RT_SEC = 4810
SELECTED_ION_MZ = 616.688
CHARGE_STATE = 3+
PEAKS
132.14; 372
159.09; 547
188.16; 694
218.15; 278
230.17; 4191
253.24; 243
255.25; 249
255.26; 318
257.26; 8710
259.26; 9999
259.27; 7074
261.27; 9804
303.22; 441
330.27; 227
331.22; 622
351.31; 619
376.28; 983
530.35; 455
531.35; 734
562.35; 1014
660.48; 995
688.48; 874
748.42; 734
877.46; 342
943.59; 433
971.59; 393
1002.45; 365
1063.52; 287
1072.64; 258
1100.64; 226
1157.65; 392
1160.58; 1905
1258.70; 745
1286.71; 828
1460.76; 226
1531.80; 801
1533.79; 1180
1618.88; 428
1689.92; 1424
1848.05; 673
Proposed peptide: [TMT6plex]-TK[TMT6plex]PGEEGEWK[TMT6plex]
Conf.: very strong, 99%
Modifications: a TMT 6/10/11-plex tag on the N-terminus, a TMT 6/10/11-plex tag on K2 and a TMT 6/10/11-plex tag on K10; Theoretical neutral mass: 1847.0397 Da; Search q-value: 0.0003; Organism: Mytilus galloprovincialis
Ion assignments: [(159.09, "imm W"), (230.17, "whole tag"), (303.22, "a1"), (331.22, "b1"), (376.28, "y1"), (562.35, "y2"), (660.48, "a2"), (688.48, "b2"), (748.42, "y4"), (877.46, "y5"), (943.59, "a5"), (971.59, "b5"), (1063.52, "y7"), (1072.64, "a6"), (1100.64, "b6"), (1157.65, "b7"), (1160.58, "y8"), (1258.70, "a8"), (1286.71, "b8"), (1848.05, "precursor")]

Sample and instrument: The origin of the sample is Mytilus galloprovincialis. Experimental condition: material: oocytes; multiplexed conditions: seawater control, DMSO 1.5 M, ethylene glycol 1.5 M, each cryoprotectant with flash freezing or monitored slow freezing; fraction: 4. Proteolysis: trypsin. The instrument used was LTQ Orbitrap Elite.